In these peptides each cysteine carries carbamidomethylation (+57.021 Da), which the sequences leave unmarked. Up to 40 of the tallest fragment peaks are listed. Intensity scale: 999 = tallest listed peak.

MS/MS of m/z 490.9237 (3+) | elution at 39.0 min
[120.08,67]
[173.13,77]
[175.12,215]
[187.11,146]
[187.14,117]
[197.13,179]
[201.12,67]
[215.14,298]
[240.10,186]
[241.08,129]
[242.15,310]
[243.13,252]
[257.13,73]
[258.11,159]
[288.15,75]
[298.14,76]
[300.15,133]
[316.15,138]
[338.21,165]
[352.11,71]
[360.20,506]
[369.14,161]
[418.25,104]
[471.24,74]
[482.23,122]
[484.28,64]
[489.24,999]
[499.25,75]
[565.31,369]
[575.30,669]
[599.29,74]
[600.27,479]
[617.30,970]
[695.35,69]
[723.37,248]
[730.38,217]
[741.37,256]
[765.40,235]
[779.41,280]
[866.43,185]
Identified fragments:
ion	m/z
y1	175.12
a2	215.14
LQ internal	242.15
b2	243.13
QQ(deam) internal	258.11
y5-H2O^2+	300.15
b3-H2O	338.21
y3	360.20
y4-H2O	471.24
b4	484.28
y4	489.24
LQQ(deam)Q internal	499.25
y5-H2O	599.29
y5-NH3	600.27
y5	617.30
b6-H2O	723.37
y6	730.38
b6	741.37
Candidates:
1. ELLQQ(deam)QLQEANR - 55%
2. ELLQQQ(deam)LQEANR - 40%
Positional isomers that this scan does not fully resolve.
Organism: Homo sapiens; Precursor neutral mass: 1469.749 Da

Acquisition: The sample under study is from Homo sapiens. The peptides result from digestion with trypsin. Fragmentation method: HCD.